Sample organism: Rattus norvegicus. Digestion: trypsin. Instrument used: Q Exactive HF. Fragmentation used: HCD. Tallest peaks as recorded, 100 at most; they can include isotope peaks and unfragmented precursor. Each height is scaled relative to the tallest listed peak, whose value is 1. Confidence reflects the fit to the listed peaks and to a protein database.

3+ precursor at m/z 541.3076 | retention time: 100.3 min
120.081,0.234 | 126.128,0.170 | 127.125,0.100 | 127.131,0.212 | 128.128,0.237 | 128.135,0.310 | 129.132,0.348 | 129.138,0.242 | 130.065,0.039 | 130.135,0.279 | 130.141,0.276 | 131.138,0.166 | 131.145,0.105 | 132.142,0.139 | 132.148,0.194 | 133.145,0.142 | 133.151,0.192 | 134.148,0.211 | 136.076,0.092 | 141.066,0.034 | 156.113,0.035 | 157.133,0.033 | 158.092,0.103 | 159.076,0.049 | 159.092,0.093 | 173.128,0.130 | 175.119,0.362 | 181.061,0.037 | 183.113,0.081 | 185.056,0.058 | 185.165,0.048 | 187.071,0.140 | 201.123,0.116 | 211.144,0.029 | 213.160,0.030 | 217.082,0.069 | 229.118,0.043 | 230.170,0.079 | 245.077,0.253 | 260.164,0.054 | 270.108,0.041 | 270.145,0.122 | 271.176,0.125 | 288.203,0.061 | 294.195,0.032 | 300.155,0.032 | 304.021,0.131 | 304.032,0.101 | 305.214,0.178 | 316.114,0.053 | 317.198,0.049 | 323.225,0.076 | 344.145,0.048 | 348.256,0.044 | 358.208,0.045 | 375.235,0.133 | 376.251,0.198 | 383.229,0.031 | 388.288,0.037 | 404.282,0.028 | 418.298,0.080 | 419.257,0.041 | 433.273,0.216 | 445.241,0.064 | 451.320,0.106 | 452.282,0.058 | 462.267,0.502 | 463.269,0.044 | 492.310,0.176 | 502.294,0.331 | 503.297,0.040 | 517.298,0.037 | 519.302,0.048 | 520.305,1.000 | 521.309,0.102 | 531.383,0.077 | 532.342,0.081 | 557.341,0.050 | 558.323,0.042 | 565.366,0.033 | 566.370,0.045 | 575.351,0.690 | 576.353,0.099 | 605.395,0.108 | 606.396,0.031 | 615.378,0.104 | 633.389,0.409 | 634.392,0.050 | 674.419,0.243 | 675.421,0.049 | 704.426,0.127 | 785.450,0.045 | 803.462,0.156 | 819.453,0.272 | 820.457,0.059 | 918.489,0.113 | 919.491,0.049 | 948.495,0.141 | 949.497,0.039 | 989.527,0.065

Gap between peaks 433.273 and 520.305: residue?
The interval measures 87.032 and matches serine (S), residue mass 87.032.

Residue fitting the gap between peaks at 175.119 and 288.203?
Gap 113.084: leucine or isoleucine (L/I), residue mass 113.084.

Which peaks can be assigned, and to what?
b_3 520.305; y_5 575.351; y_4 462.267; b_4 633.389; y_1 175.119; tag reporter 129.132; b_3-H2O 502.294; tag reporter 128.135; tag reporter 130.135; tag reporter 130.141; b_6 819.453; int. DE 245.077; y_6 674.419; tag reporter 129.138; tag reporter 128.128; b_2 433.273; tag reporter 127.131; tag reporter 134.148; b_1 376.251; tag reporter 132.148; tag reporter 133.151; tag ion 305.214; a_3 492.310; tag reporter 126.128; tag reporter 131.138; y_7 803.462; tag reporter 133.145; b_7 948.495; int. AD 187.071; tag reporter 132.142; y_3 375.235; int. SI-CO 173.128; b_5 704.426; y_2-NH3 271.176; int. SI 201.123; y_8 918.489; a_4 605.395; tag reporter 131.145; b_4-H2O 615.378; y_1-NH3 158.092; b_3 iso1 521.309; tag reporter 127.125; y_5 iso1 576.353; int. SI-H2O 183.113; int. DE-CO 217.082; y_9 989.527; y_4-NH3 445.241; y_2 288.203; b_6 iso1 820.457; int. ADE 316.114; b_4 iso1 634.392; y_5-H2O 557.341; int. AD-CO 159.076; y_6 iso1 675.421; y_8 iso1 919.491; int. VL-CO 185.165; int. DEV 344.145; y_3-NH3 358.208; y_7-H2O 785.450; a_1 348.256; y_4 iso1 463.269; int. EV 229.118; y_5-NH3 558.323; b_3-H2O iso1 503.297; b_7 iso1 949.497; int. IAD 300.155; a_4 iso1 606.396; int. VL 213.160

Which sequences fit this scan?
[TMTpro]-AGSIADEVLSSIR
Chance of being right: 99%